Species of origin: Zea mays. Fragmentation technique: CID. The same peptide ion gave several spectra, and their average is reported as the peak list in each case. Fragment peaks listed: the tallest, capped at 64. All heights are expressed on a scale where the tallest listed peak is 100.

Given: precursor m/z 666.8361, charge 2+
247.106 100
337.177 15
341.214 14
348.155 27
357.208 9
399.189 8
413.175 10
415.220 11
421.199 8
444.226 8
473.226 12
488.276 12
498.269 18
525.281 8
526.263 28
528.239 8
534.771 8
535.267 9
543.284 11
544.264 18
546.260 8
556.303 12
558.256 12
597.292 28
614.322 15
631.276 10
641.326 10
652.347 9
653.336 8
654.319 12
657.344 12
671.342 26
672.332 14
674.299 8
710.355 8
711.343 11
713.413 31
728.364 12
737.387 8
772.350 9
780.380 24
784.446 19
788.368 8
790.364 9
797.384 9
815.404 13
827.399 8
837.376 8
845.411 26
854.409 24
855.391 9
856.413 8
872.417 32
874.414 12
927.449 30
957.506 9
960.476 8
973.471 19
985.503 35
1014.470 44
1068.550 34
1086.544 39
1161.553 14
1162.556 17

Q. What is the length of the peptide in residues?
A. Its length is 14 residues.

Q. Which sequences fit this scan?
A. QIGMIAGGSGITPM
Assignment confidence: firm, 99%
Other possibilities: none

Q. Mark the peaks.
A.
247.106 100 y2+
337.177 15 n/a
341.214 14 n/a
348.155 27 y3+
357.208 9 n/a
399.189 8 n/a
413.175 10 b4-NH3+
415.220 11 n/a
421.199 8 n/a
444.226 8 n/a
473.226 12 n/a
488.276 12 n/a
498.269 18 n/a
525.281 8 b5-H2O+
526.263 28 b5-NH3+
528.239 8 n/a
534.771 8 n/a
535.267 9 n/a
543.284 11 b5+
544.264 18 n/a
546.260 8 n/a
556.303 12 n/a
558.256 12 n/a
597.292 28 b6-NH3+
614.322 15 b6+
631.276 10 n/a
641.326 10 n/a
652.347 9 n/a
653.336 8 b7-H2O+
654.319 12 b7-NH3+
657.344 12 n/a
671.342 26 b7+
672.332 14 n/a
674.299 8 n/a
710.355 8 b8-H2O+
711.343 11 b8-NH3+
713.413 31 n/a
728.364 12 b8+
737.387 8 n/a
772.350 9 y9-H2O+
780.380 24 n/a
784.446 19 n/a
788.368 8 n/a
790.364 9 y9+
797.384 9 b9-H2O+
815.404 13 b9+
827.399 8 n/a
837.376 8 n/a
845.411 26 n/a
854.409 24 b10-H2O+
855.391 9 b10-NH3+
856.413 8 n/a
872.417 32 b10+
874.414 12 n/a
927.449 30 n/a
957.506 9 a11+
960.476 8 n/a
973.471 19 n/a
985.503 35 b11+
1014.470 44 n/a
1068.550 34 n/a
1086.544 39 b12+
1161.553 14 n/a
1162.556 17 n/a